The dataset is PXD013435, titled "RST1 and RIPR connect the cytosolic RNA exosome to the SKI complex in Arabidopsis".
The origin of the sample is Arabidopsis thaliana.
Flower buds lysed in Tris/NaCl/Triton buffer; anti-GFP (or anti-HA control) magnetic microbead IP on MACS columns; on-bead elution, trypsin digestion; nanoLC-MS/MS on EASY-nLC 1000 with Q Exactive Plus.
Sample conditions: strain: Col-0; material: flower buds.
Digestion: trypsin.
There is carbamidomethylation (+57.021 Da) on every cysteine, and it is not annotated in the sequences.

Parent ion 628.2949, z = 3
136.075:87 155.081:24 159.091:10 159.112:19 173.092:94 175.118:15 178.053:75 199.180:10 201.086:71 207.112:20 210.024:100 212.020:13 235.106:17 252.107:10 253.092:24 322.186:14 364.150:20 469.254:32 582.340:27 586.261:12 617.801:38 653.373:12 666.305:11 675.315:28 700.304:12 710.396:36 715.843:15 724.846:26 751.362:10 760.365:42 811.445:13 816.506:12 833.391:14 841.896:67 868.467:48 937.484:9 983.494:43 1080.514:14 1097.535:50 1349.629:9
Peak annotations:
- 175.118: y1+
- 322.186: y2+
- 469.254: y3+
- 582.340: y4+
- 653.373: y5+
- 710.396: y6+
- 811.445: y7+
- 868.467: y8+
- 983.494: y9+
- 1097.535: y10+
- 617.801: y11++
- 1349.629: y12+
- 675.315: y12++
- 724.846: y13++
- 760.365: y14++
- 841.896: y15++
- 201.086: b2+
- 364.150: b3+
- 1080.514: y10-NH3+
- 666.305: y12-H2O++
- 715.843: y13-H2O++
- 751.362: y14-H2O++
- 833.391: y15-NH3++
- 173.092: a2+
- 207.112: int(YA-CO)
- 235.106: int(YA)
- 252.107: int(HN)
- 253.092: int(DH)
- 136.075: immonium Y
Peptide call: AEYAVDHNN[Deamidated]GTGALFFR - 98%
Formula: C84H119N23O27; Precursor mass error: -0.9 ppm; Share of listed intensity explained: 75%; Bonds covered: 15 of 16; Precursor neutral mass: 1881.863 Da